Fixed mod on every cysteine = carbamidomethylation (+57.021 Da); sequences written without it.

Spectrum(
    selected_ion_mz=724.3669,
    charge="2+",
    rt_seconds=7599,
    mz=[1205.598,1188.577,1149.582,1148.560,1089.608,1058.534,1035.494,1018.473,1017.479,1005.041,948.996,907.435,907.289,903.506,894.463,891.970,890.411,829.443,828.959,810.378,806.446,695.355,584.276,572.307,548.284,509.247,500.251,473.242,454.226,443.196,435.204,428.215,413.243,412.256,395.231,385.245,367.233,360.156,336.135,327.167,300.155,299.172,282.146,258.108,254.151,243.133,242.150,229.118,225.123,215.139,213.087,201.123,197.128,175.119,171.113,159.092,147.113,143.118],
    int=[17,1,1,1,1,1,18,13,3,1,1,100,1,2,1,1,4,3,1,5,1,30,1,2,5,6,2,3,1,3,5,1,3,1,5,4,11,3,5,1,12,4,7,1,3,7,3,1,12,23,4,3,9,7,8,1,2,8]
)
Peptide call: not identified
Measured neutral mass: 1446.719 Da

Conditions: Protease for the digest: trypsin. Which fragmentation method? HCD.